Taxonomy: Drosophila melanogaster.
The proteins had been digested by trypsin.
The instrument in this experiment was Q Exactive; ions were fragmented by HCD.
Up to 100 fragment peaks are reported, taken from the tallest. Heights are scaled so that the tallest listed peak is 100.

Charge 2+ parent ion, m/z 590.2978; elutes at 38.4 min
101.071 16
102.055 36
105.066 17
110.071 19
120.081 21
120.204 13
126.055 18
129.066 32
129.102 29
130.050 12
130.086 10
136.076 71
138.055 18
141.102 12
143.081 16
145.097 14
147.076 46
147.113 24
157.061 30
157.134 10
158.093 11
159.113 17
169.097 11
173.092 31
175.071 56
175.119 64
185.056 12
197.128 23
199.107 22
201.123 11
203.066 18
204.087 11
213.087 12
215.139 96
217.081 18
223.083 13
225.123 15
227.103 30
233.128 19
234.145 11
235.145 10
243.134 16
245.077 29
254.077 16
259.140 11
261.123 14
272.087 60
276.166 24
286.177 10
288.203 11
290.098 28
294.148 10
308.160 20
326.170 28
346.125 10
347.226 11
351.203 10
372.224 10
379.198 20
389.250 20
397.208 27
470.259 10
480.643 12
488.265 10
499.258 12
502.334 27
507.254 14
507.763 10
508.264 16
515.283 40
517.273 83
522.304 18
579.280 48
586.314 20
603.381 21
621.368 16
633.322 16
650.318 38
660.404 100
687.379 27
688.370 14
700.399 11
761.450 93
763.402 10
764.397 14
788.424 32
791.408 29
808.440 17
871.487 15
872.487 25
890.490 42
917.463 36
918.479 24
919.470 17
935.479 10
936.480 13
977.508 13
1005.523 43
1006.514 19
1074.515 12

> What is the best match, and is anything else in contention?
SSDETGTLLTR
Estimated confidence: 99%

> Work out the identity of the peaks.
y6 = 660.404, y7 = 761.450, y1 = 175.119, b3-H2O = 272.087, b2 = 175.071, a2 = 147.076, y9 = 1005.523, y8 = 890.490, immonium E = 102.055, b2-H2O = 157.061, b3 = 290.098, y4 = 502.334, y8-H2O = 872.487, y2 = 276.166, y5 = 603.381, y3 = 389.250, y1-NH3 = 158.093, y2-NH3 = 259.140, y3-NH3 = 372.224, int. DET = 346.125

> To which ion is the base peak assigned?
The identity of the m/z 660.404 peak is y6: the last 6 residues (GTLLTR), charge 1+.

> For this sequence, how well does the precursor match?
The m/z should be 590.2962 in theory, so the error is +2.7 ppm.

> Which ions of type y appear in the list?
y1, y2, y3, y4, y5, y6, y7, y8 and y9.

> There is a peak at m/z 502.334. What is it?
The annotation at m/z 502.334 is y4, which stands for the last 4 residues (LLTR), charge 1+.